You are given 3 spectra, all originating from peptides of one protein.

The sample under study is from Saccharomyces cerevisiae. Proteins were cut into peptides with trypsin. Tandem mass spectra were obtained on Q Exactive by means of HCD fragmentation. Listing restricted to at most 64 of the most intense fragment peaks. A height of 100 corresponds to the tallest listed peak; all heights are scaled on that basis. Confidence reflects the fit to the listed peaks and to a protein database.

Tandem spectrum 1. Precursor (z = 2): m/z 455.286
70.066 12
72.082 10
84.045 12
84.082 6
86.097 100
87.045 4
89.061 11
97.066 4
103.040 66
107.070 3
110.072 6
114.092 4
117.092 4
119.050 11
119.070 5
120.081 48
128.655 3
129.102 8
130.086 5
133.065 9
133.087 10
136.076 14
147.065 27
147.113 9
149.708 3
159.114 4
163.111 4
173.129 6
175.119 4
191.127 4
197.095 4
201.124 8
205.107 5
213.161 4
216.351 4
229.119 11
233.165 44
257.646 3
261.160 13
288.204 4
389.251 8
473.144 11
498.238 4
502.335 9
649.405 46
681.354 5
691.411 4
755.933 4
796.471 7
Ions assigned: 175.119 -> y1 +R, 288.204 -> y2 +I, 389.251 -> y3 +T, 502.335 -> y4 +I, 649.405 -> y5 +F, 796.471 -> y6 +F, 261.160 -> b2 +IF, 233.165 -> a2, 86.097 -> imm L/I, 120.081 -> imm F
First choice: IFFITIR
Reliability: 90%

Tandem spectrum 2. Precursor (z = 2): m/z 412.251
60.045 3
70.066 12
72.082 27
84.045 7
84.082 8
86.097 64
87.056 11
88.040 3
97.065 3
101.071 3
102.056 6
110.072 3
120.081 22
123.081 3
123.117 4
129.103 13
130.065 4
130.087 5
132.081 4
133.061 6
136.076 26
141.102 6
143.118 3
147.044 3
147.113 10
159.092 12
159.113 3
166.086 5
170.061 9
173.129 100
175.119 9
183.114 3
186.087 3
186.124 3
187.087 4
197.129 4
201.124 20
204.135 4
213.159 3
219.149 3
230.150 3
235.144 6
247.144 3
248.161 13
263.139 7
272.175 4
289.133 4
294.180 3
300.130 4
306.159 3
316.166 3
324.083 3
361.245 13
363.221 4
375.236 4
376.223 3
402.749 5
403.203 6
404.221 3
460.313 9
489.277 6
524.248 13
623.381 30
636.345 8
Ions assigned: 147.113 -> y1 +K, 248.161 -> y2 +T, 361.245 -> y3 +L, 460.313 -> y4 +V, 623.381 -> y5 +Y, 201.124 -> b2 +SL, 129.103 -> y1-H2O, 130.087 -> y1-NH3, 230.150 -> y2-H2O, 183.114 -> b2-H2O, 60.045 -> a1, 173.129 -> a2, 213.159 -> int(VL), 235.144 -> int(YV-CO), 263.139 -> int(YV), 376.223 -> int(LYV), 72.082 -> imm V, 84.082 -> imm K-NH3, 86.097 -> imm L/I, 136.076 -> imm Y
First choice: SLYVLTK
Reliability: 98%

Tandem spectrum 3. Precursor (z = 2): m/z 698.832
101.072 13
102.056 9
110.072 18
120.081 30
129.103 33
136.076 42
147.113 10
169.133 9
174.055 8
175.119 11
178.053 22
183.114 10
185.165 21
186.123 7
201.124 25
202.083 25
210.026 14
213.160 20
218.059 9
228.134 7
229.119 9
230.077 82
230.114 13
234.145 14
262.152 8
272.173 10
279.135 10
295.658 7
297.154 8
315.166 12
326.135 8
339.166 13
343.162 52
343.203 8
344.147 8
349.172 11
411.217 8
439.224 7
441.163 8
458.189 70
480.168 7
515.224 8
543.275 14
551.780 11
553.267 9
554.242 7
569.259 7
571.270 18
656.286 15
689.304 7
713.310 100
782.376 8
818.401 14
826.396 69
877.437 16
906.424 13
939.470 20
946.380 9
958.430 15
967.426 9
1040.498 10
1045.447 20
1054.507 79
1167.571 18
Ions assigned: 147.113 -> y1 +K, 234.145 -> y2 +S, 349.172 -> y3 +D, 569.259 -> y5 +GY, 656.286 -> y6 +S, 713.310 -> y7 +G, 826.396 -> y8 +I, 1054.507 -> y10 +DI, 230.077 -> b2 +ND, 343.162 -> b3 +I, 458.189 -> b4 +D, 571.270 -> b5 +I, 129.103 -> y1-H2O, 326.135 -> b3-NH3, 441.163 -> b4-NH3, 553.267 -> b5-H2O, 554.242 -> b5-NH3, 202.083 -> a2, 315.166 -> a3, 543.275 -> a5, 201.124 -> int(DI-CO), 229.119 -> int(DI), 344.147 -> int(DID), 136.076 -> imm Y
First choice: NDIDIIGSGYDSK
Reliability: 99%

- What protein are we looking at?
  Nucleoporin NUP133 (NUP133, P36161).

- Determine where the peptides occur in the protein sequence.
  IFFITIR (228-234), NDIDIIGSGYDSK (451-463), SLYVLTK (464-470).

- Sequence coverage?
  A total of 27 of 1157 residues (2%).